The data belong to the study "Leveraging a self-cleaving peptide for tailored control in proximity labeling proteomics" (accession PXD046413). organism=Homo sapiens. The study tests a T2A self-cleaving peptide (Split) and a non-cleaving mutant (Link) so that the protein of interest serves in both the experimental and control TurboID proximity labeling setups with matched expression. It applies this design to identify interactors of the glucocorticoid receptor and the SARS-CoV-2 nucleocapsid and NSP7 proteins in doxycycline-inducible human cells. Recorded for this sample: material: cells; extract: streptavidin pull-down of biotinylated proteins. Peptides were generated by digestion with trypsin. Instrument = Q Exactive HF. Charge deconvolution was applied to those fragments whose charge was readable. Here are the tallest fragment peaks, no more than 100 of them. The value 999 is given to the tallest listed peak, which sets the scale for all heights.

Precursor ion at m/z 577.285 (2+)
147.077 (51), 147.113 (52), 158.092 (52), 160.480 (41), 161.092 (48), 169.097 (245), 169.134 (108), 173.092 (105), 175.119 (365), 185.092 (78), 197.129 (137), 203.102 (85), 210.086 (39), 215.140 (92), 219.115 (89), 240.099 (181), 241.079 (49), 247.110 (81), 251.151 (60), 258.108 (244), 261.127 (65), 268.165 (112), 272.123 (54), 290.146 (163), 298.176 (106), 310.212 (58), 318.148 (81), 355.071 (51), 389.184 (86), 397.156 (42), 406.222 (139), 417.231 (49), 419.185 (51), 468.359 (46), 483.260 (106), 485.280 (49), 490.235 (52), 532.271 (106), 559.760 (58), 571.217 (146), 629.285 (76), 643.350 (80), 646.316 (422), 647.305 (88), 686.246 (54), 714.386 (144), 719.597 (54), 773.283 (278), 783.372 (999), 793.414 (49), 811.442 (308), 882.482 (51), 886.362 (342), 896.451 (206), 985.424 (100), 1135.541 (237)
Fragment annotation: y1 +R = 175.119 | y2 +D = 290.146 | y3 +E = 419.185 | y4 +L = 532.271 | y5 +N = 646.316 | y6 +H = 783.372 | y7 +I = 896.451 | b2 +EQ = 258.108 | b8(2+) = 490.235 | y1-17 = 158.092 | y5-17 = 629.285 | b2-18 = 240.099 | b2-17 = 241.079 | internal IH = 251.151
Call: EQIHNLEDR
Reliability: 99%
Monoisotopic mass: 1152.5523 Da | Intensity explained: 41% | Bond coverage: 7 of 8 | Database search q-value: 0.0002 | Protein: Golgin subfamily A member 4 (GOLGA4, Q13439) | Location: 2131-2139 | Order not fixed by the main ion series: E1-Q2